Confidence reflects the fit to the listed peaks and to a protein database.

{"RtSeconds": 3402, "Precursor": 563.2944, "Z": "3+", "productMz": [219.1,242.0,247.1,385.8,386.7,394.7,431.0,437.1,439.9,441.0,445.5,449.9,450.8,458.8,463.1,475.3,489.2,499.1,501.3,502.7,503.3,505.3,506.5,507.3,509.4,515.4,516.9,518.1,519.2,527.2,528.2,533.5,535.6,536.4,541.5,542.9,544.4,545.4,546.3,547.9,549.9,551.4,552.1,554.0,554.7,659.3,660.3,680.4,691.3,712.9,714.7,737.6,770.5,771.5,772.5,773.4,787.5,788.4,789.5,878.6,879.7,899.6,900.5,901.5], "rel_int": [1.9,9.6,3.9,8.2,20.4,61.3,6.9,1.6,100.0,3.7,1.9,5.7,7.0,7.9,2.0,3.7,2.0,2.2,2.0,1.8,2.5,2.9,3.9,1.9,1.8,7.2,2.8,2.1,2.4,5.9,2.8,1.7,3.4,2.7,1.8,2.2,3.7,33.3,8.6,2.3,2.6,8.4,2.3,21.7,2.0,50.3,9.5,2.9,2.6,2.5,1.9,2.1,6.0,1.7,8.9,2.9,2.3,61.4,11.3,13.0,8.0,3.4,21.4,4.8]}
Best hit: M(ox)LDLGILQPESQTAR - confident
Molecular formula: C71H122N20O25S | Error: +0.2 ppm | Cleavages seen: 5 of 14 | Observed mass: 1686.861 Da
Fragment assignments: 788.4 y7, 394.7 y7++, 659.3 b6, 900.5 b8, 386.7 b7++, 789.5 y7 isotope, 660.3 b6 isotope, 772.5 b7, 385.8 y7-H2O++, 458.8 y8++, 515.4 y9++, 901.5 b8 isotope, 544.4 y5-H2O, 475.3 y4, 773.4 b7 isotope, 691.3 y6

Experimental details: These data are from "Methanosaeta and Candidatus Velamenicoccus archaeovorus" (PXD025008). Cleavage enzyme: trypsin. These are CID spectra acquired on LTQ Orbitrap Velos. MS2 resolution: low (0.5 m/z tolerance).